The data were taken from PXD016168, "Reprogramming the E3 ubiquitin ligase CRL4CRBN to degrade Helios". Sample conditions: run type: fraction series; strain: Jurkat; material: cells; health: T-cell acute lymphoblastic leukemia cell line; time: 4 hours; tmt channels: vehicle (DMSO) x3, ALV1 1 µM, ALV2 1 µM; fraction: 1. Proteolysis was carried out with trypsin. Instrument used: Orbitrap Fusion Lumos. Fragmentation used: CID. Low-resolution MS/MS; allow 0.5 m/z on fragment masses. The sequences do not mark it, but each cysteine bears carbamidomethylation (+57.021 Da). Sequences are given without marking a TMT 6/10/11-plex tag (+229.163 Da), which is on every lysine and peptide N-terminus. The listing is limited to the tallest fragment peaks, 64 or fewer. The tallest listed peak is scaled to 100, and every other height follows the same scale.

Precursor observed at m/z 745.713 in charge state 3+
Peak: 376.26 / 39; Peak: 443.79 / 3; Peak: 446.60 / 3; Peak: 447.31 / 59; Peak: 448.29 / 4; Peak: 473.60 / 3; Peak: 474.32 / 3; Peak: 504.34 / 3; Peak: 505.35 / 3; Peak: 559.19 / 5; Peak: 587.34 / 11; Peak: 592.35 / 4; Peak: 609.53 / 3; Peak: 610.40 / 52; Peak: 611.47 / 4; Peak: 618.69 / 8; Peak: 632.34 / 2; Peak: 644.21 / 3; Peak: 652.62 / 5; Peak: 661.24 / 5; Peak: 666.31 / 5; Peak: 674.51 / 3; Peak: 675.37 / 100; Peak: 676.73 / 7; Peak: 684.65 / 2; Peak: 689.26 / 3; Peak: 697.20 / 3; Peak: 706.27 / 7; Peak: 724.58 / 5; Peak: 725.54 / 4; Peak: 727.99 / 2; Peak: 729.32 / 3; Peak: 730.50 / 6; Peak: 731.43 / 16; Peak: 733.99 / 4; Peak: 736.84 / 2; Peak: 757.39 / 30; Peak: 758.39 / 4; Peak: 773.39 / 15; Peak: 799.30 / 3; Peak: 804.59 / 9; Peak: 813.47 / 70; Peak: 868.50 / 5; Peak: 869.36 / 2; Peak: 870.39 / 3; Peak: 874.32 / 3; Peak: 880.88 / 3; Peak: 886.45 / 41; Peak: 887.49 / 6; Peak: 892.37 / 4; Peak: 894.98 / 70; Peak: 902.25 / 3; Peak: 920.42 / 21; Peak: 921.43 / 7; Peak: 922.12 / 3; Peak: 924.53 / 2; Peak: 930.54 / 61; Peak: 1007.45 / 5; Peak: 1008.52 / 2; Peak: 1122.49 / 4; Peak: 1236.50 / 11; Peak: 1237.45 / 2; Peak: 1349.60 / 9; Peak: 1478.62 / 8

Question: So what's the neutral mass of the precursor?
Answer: Result 2234.117 Da; calc: (m/z − 1.00728) × 3.

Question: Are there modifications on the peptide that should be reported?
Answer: Negative.

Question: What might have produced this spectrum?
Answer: DEIGEFSDNIEFYAK
Probability: 99%

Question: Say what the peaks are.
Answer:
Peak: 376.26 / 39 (y1); Peak: 443.79 / 3 (y5^2+); Peak: 446.60 / 3 (n/a); Peak: 447.31 / 59 (y2); Peak: 448.29 / 4 (y2 isotope); Peak: 473.60 / 3 (n/a); Peak: 474.32 / 3 (b2); Peak: 504.34 / 3 (b7^2+); Peak: 505.35 / 3 (n/a); Peak: 559.19 / 5 (n/a); Peak: 587.34 / 11 (b3); Peak: 592.35 / 4 (y3-H2O); Peak: 609.53 / 3 (n/a); Peak: 610.40 / 52 (y3); Peak: 611.47 / 4 (y3 isotope); Peak: 618.69 / 8 (n/a); Peak: 632.34 / 2 (n/a); Peak: 644.21 / 3 (n/a); Peak: 652.62 / 5 (n/a); Peak: 661.24 / 5 (n/a); Peak: 666.31 / 5 (b10-H2O^2+); Peak: 674.51 / 3 (n/a); Peak: 675.37 / 100 (b10^2+); Peak: 676.73 / 7 (n/a); Peak: 684.65 / 2 (n/a); Peak: 689.26 / 3 (n/a); Peak: 697.20 / 3 (n/a); Peak: 706.27 / 7 (n/a); Peak: 724.58 / 5 (n/a); Peak: 725.54 / 4 (n/a); Peak: 727.99 / 2 (n/a); Peak: 729.32 / 3 (n/a); Peak: 730.50 / 6 (n/a); Peak: 731.43 / 16 (n/a); Peak: 733.99 / 4 (n/a); Peak: 736.84 / 2 (n/a); Peak: 757.39 / 30 (y4); Peak: 758.39 / 4 (y4 isotope); Peak: 773.39 / 15 (b5); Peak: 799.30 / 3 (n/a); Peak: 804.59 / 9 (b12-H2O^2+); Peak: 813.47 / 70 (b12^2+); Peak: 868.50 / 5 (y5-H2O); Peak: 869.36 / 2 (y5-H2O isotope); Peak: 870.39 / 3 (n/a); Peak: 874.32 / 3 (n/a); Peak: 880.88 / 3 (n/a); Peak: 886.45 / 41 (y5); Peak: 887.49 / 6 (y5 isotope); Peak: 892.37 / 4 (n/a); Peak: 894.98 / 70 (b13^2+); Peak: 902.25 / 3 (n/a); Peak: 920.42 / 21 (b6); Peak: 921.43 / 7 (n/a); Peak: 922.12 / 3 (n/a); Peak: 924.53 / 2 (n/a); Peak: 930.54 / 61 (b14^2+); Peak: 1007.45 / 5 (b7); Peak: 1008.52 / 2 (b7 isotope); Peak: 1122.49 / 4 (b8); Peak: 1236.50 / 11 (b9); Peak: 1237.45 / 2 (b9 isotope); Peak: 1349.60 / 9 (b10); Peak: 1478.62 / 8 (b11)

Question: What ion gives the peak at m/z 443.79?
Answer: m/z 443.79 = y5^2+; the last 5 residues (EFYAK), charge 2+.

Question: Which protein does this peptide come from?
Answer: Nuclear pore complex protein Nup107 (NUP107, P57740), residues 279 to 293.

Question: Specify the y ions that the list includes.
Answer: y1, y2, y3, y4 and y5.